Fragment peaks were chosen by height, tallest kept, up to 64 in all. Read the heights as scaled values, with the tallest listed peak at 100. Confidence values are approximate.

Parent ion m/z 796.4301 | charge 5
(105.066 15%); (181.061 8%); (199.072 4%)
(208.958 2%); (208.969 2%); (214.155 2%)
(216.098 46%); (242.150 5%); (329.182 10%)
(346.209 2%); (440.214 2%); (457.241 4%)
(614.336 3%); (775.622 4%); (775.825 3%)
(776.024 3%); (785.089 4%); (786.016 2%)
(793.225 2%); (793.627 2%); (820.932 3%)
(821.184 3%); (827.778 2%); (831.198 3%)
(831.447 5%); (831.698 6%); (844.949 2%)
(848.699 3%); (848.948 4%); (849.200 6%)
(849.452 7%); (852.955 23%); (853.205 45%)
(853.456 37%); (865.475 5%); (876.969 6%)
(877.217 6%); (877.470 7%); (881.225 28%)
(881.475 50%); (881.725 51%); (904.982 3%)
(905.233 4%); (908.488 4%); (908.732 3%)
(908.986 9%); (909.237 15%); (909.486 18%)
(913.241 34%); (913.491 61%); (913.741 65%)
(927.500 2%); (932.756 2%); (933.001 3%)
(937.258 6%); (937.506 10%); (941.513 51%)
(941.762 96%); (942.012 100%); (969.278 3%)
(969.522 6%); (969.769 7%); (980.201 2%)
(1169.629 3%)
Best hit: SQLQISNNRTLELQGLINDLQRERENLRQEIEK (0.90)
PTMs: none | Theoretical neutral mass: 3977.1043 Da | Precursor mass error: +2.5 ppm | Matched intensity: 9% | Protein match: Desmoplakin (DSP, P15924) | Taxon: Homo sapiens | Measured neutral mass: 3977.114 Da
Ion assignments:
(105.066 15%) <?>; (181.061 8%) <?>; (199.072 4%) <b2-NH3>
(208.958 2%) <?>; (208.969 2%) <?>; (214.155 2%) <?>
(216.098 46%) <b2>; (242.150 5%) <?>; (329.182 10%) <b3>
(346.209 2%) <?>; (440.214 2%) <b4-NH3>; (457.241 4%) <b4>
(614.336 3%) <y14 3+>; (775.622 4%) <?>; (775.825 3%) <?>
(776.024 3%) <?>; (785.089 4%) <y19 3+>; (786.016 2%) <?>
(793.225 2%) <?>; (793.627 2%) <?>; (820.932 3%) <?>
(821.184 3%) <?>; (827.778 2%) <y20 3+>; (831.198 3%) <?>
(831.447 5%) <?>; (831.698 6%) <?>; (844.949 2%) <?>
(848.699 3%) <?>; (848.948 4%) <?>; (849.200 6%) <?>
(849.452 7%) <?>; (852.955 23%) <?>; (853.205 45%) <?>
(853.456 37%) <?>; (865.475 5%) <y21 3+>; (876.969 6%) <?>
(877.217 6%) <?>; (877.470 7%) <?>; (881.225 28%) <?>
(881.475 50%) <?>; (881.725 51%) <?>; (904.982 3%) <?>
(905.233 4%) <?>; (908.488 4%) <y22 3+>; (908.732 3%) <?>
(908.986 9%) <?>; (909.237 15%) <?>; (909.486 18%) <?>
(913.241 34%) <?>; (913.491 61%) <?>; (913.741 65%) <?>
(927.500 2%) <?>; (932.756 2%) <?>; (933.001 3%) <?>
(937.258 6%) <?>; (937.506 10%) <?>; (941.513 51%) <?>
(941.762 96%) <?>; (942.012 100%) <?>; (969.278 3%) <?>
(969.522 6%) <?>; (969.769 7%) <?>; (980.201 2%) <?>
(1169.629 3%) <?>

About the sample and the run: The biological material was derived from Homo sapiens. The protein sample was treated with trypsin for digestion. Fragmentation mode: HCD.